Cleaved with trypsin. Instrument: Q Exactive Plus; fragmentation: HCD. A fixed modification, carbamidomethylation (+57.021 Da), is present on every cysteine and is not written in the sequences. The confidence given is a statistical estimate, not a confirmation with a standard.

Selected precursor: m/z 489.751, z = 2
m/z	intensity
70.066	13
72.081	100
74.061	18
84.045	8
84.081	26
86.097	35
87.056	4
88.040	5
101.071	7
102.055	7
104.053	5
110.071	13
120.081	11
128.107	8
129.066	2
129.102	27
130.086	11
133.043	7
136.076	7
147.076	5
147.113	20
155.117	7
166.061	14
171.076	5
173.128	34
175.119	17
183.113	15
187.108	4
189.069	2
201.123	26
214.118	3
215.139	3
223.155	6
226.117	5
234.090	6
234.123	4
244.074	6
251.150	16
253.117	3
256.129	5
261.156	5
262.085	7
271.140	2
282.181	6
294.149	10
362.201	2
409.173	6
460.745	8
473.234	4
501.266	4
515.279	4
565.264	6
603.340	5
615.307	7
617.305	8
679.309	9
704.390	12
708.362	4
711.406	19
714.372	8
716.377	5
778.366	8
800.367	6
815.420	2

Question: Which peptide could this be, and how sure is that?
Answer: VTVNGVDM(ox)K (confidence 99%)

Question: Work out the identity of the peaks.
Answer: 72.081: immonium V; 74.061: immonium T; 84.081: immonium K-NH3; 87.056: immonium N; 88.040: immonium D; 104.053: immonium M; 129.102: y1-H2O; 130.086: y1-NH3; 147.113: y1; 173.128: a2; 183.113: b2-H2O; 201.123: b2; 271.140: internal-VNG; 282.181: b3-H2O; 294.149: y2; 409.173: y3; 501.266: y5-CH4SO; 565.264: y5; 615.307: y6-CH4SO; 679.309: y6; 714.372: y7-CH4SO; 778.366: y7; 815.420: y8-CH4SO

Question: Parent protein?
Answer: IgGFc-binding protein (FCGBP, Q9Y6R7), residues 1329 to 1337.

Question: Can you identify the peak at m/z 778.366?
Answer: m/z 778.366 is assigned as y7, that is, the last 7 residues (VNGVDMK), charge 1+.

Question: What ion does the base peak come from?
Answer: That peak, m/z 72.081, is immonium V: the immonium ion of valine.